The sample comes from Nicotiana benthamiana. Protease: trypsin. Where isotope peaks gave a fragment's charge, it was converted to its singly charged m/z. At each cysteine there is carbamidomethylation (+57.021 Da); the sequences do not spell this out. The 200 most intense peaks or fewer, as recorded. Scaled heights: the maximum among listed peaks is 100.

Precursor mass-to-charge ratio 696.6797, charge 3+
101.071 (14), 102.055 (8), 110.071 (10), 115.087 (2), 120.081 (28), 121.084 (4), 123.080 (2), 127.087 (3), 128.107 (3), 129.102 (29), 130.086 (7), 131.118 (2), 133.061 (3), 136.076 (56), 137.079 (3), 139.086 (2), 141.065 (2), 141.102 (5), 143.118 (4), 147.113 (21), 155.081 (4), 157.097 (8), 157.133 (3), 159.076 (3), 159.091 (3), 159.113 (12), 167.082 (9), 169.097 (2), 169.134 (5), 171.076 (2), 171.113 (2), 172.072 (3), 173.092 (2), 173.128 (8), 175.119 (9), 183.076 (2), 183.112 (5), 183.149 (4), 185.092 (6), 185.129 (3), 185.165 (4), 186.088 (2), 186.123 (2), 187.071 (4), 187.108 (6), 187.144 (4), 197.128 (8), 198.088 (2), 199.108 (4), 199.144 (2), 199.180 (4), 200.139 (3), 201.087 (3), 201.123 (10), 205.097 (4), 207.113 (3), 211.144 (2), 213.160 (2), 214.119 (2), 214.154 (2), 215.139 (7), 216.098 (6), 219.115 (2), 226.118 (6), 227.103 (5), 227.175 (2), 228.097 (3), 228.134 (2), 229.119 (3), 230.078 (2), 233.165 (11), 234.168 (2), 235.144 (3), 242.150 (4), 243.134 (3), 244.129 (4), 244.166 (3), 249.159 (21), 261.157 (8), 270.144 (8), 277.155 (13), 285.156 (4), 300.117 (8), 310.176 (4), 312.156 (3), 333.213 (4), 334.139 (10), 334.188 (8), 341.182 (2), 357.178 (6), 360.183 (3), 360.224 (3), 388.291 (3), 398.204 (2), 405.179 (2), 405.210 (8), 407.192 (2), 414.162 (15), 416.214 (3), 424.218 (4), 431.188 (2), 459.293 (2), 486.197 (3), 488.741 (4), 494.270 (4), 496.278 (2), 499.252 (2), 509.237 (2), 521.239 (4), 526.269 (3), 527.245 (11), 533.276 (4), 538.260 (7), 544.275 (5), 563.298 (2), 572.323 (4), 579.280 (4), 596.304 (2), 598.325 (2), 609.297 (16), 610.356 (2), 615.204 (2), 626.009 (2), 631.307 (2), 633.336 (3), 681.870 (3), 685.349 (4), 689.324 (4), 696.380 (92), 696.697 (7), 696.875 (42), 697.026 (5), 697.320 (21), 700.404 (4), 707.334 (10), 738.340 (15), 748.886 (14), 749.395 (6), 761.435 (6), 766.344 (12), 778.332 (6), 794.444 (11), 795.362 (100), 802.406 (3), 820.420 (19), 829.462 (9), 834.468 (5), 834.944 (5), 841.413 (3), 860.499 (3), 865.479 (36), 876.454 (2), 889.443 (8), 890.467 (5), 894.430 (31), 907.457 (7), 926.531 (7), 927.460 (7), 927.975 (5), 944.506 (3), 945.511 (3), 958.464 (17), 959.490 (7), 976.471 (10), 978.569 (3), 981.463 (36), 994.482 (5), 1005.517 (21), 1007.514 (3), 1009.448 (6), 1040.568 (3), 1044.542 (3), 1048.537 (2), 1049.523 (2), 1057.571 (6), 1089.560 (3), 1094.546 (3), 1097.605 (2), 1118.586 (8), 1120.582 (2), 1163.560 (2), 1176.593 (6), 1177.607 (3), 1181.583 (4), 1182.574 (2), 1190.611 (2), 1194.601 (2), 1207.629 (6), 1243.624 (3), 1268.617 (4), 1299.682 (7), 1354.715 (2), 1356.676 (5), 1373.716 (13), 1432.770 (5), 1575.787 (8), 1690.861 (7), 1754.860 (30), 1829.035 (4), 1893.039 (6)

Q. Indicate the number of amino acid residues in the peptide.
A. 19 residues.

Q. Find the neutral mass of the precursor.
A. Neutral mass = 3 × (m/z − 1.00728) = 2087.017 Da.

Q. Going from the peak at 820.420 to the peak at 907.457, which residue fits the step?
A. The two peaks differ by 87.037; this matches serine (S), residue mass 87.032.

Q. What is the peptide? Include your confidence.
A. YLQSSQLSSLSVGEANNYK (confident, 99%)

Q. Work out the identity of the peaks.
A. 147.113: y1, 310.176: y2, 424.218: y3, 538.260: y4, 609.297: y5, 738.340: y6, 795.362: y7, 894.430: y8, 981.463: y9, 1094.546: y10, 1181.583: y11, 1268.617: y12, 277.155: b2, 405.210: b3, 579.280: b5, 707.334: b6, 820.420: b7, 907.457: b8, 994.482: b9, 1194.601: b11, 129.102: y1-H2O, 130.086: y1-NH3, 407.192: y3-NH3, 521.239: y4-NH3, 778.332: y7-NH3, 1163.560: y11-H2O, 689.324: b6-H2O, 802.406: b7-H2O, 889.443: b8-H2O, 976.471: b9-H2O, 1089.560: b10-H2O, 1176.593: b11-H2O, 249.159: a2, 226.118: int. SVG-H2O, 244.129: int. SVG, 357.178: int. VGEA, 416.214: int. LQSS, 431.188: int. QSSQ, 101.071: imm. Q, 102.055: imm. E, 136.076: imm. Y, 137.079: imm. Y iso1

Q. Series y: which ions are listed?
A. y1, y2, y3, y4, y5, y6, y7, y8, y9, y10, y11 and y12.

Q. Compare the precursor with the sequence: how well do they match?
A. We calculate m/z 696.6796, so the error is +0.1 ppm.